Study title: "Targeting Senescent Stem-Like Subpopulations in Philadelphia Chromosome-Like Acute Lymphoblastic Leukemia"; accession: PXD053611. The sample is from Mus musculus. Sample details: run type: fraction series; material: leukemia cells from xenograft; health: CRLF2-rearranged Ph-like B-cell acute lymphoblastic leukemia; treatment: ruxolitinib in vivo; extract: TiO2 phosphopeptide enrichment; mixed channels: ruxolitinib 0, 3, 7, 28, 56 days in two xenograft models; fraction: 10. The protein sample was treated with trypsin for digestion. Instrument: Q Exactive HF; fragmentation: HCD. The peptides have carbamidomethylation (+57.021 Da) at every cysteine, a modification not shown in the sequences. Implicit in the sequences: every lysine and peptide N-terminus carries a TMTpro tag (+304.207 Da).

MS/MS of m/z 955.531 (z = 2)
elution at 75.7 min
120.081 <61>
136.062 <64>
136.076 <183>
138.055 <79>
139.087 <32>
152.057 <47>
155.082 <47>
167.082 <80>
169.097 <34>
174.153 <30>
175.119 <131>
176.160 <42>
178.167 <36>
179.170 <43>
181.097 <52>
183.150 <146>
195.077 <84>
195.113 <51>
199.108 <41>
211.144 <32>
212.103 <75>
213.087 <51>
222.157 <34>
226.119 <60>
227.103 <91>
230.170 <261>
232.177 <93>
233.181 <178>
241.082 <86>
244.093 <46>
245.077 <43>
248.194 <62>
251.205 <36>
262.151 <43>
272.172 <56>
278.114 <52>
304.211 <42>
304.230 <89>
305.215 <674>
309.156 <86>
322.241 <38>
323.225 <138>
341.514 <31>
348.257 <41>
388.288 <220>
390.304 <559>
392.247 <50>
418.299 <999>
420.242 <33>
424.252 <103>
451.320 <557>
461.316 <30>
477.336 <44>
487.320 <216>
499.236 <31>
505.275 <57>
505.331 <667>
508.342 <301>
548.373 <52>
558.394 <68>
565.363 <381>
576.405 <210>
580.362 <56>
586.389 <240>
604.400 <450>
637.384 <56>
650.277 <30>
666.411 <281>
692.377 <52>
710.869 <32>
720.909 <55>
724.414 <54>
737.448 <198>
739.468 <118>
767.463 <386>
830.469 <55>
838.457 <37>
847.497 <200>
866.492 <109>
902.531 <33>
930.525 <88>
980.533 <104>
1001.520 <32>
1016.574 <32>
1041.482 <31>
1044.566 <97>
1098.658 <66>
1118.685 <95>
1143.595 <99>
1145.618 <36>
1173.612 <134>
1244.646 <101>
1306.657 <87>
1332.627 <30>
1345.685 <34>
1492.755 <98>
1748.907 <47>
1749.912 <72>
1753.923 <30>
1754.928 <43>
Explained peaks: 451.320 [y1 +K] | 508.342 [y2 +G] | 565.363 [y3 +G] | 666.411 [y4 +T] | 737.448 [y5 +A] | 866.492 [y6 +E] | 980.533 [y7 +N] | 1143.595 [y8 +Y] | 1306.657 [y9 +Y] | 1492.755 [y11 +SV] | 418.299 [b1 +I] | 505.331 [b2 +S] | 604.400 [b3 +V] | 767.463 [b4 +Y] | 930.525 [b5 +Y] | 1044.566 [b6 +N] | 1173.612 [b7 +E] | 1244.646 [b8 +A] | 1345.685 [b9 +T] | 487.320 [b2-H2O] | 586.389 [b3-H2O] | 390.304 [a1] | 477.336 [a2] | 576.405 [a3] | 739.468 [a4] | 902.531 [a5] | 1016.574 [a6] | 1145.618 [a7] | 244.093 [int(NE)] | 278.114 [int(YN)] | 136.076 [imm(Y)] | 305.215 [cleaved tag]
Putative peptide: ISVYYNEATGGK (prob. 0.99)
Mods: only the fixed ones
Molecular formula: C74[13C]14H138N16[15N]4O26
Theoretical neutral mass: 1909.0442 Da
Cleavages seen: 11 of 11
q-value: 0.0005
From protein: Tubulin beta-5 chain (Tubb5, P99024)
Residues: 47-58
Organism: Mus musculus
Precursor neutral mass: 1909.047 Da
Order not fixed by the main ion series: none